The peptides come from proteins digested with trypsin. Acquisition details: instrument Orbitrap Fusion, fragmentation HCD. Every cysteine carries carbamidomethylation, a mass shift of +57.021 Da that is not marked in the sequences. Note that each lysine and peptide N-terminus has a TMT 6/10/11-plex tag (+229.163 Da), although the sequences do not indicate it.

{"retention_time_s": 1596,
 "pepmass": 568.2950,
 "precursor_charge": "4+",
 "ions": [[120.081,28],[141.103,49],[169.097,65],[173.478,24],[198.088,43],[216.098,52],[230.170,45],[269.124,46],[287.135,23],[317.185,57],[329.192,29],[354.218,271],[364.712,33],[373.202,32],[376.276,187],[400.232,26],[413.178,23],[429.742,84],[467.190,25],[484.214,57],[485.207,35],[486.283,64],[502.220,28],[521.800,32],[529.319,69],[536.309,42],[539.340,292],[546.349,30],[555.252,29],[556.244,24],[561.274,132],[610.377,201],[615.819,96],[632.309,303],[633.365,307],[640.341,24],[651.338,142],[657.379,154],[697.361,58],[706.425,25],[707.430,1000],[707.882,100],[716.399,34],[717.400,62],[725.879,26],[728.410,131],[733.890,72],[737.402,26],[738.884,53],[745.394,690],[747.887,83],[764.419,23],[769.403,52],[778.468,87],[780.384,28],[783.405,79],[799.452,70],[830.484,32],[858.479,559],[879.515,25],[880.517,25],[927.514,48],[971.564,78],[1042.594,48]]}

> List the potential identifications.
  ALDQAAQFESSIM(+15.99)PCK, almost certain

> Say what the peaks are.
m/z 120.081: imm. F
m/z 230.170: intact tag
m/z 317.185: y3^2
m/z 376.276: y1
m/z 529.319: b3
m/z 536.309: y2
m/z 633.365: y3
m/z 657.379: b4
m/z 716.399: y4-64
m/z 728.410: b5
m/z 799.452: b6
m/z 927.514: b7

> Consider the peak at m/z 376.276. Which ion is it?
It is y1 at m/z 376.276: the last residue (K), charge 1+.

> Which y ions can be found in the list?
y1, y2 and y3.

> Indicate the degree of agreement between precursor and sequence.
We calculate m/z 568.2945, so the error is +0.9 ppm.